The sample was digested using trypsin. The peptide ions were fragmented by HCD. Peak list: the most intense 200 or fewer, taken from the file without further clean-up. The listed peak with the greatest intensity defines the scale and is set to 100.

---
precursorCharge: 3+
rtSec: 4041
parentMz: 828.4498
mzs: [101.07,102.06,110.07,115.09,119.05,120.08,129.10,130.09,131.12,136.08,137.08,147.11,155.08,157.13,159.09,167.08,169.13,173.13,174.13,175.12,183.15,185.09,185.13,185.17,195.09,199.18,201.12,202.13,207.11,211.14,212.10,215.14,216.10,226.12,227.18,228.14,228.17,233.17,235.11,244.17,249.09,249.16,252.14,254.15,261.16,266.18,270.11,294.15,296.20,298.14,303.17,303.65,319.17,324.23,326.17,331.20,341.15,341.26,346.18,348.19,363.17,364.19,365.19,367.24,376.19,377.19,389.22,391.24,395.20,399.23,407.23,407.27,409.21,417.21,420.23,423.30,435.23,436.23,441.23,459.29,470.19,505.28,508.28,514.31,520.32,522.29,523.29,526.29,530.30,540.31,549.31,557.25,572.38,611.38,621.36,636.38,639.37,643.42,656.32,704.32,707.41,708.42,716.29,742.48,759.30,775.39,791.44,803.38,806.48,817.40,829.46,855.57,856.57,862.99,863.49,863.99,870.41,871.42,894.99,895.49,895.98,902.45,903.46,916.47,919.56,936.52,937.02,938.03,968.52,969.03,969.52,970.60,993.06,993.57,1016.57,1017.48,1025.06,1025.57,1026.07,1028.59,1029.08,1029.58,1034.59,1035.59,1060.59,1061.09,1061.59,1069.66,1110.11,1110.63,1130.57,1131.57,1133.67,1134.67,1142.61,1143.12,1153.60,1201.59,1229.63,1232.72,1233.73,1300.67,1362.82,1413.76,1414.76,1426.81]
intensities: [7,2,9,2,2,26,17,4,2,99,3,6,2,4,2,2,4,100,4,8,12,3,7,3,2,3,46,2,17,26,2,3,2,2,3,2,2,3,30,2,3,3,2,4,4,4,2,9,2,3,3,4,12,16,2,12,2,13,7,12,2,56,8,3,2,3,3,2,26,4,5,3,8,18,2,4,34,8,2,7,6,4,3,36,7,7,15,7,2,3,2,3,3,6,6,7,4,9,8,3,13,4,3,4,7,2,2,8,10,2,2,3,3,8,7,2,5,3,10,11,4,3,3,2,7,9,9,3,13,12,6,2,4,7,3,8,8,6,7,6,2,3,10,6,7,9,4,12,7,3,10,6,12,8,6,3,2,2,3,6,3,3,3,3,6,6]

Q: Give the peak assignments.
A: 147.11 y1 +K; 294.15 y2 +M(+15.99); 395.20 y3 +T; 523.29 y4 +K; 636.38 y5 +L; 707.41 y6 +A; 806.48 y7 +V; 919.56 y8 +I; 1034.59 y9 +D; 1133.67 y10 +V; 1232.72 y11 +V; 1426.81 y13 +GH; 894.99 y16^2 +SQF; 968.52 y17^2 +F; 1025.06 y18^2 +L; 1060.59 y19^2 +A; 201.12 b2 +SL; 364.19 b3 +Y; 435.23 b4 +A; 129.10 y1-H2O; 130.09 y1-NH3; 331.20 y3-CH4SO; 377.19 y3-H2O; 459.29 y4-CH4SO; 505.28 y4-H2O; 572.38 y5-CH4SO; 643.42 y6-CH4SO; 742.48 y7-CH4SO; 855.57 y8-CH4SO; 970.60 y9-CH4SO; 1069.66 y10-CH4SO; 1362.82 y13-CH4SO; 862.99 y16-CH4SO^2; 936.52 y17-CH4SO^2; 993.06 y18-CH4SO^2; 1028.59 y19-CH4SO^2; 346.18 b3-H2O; 417.21 b4-H2O; 530.30 b5-H2O; 173.13 a2; 407.23 a4; 157.13 AL-CO internal; 185.13 AL internal; 195.09 GH internal; 207.11 YA-CO internal; 216.10 SQ internal; 233.17 LF-CO internal; 235.11 YA internal; 249.09 TM(+15.99) internal; 261.16 LF internal; 348.19 LYA internal; 363.17 FSQ internal; 399.23 DIVA internal; 441.23 FGHV internal; 101.07 imm(Q); 110.07 imm(H); 120.08 imm(F); 136.08 imm(Y); 137.08 imm(Y)+i; 174.13 a2+i; 202.13 b2+i; 365.19 b3+i; 436.23 b4+i; 708.42 y6+i; 856.57 y8-CH4SO+i; 863.49 y16-CH4SO^2+i; 863.99 y16-CH4SO^2+2i; 895.49 y16^2+i; 895.98 y16^2+2i; 937.02 y17-CH4SO^2+i; 969.03 y17^2+i; 969.52 y17^2+2i; 993.57 y18-CH4SO^2+i; 1025.57 y18^2+i; 1026.07 y18^2+2i; 1029.08 y19-CH4SO^2+i; 1029.58 y19-CH4SO^2+2i; 1035.59 y9+i; 1061.09 y19^2+i; 1061.59 y19^2+2i; 1134.67 y10+i; 1233.73 y11+i

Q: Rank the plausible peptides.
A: SLYALFSQFGHVVDIVALKTM(+15.99)K - near certain, 99%

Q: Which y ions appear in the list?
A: y1, y2, y3, y4, y5, y6, y7, y8, y9, y10, y11, y13, y16, y17, y18 and y19.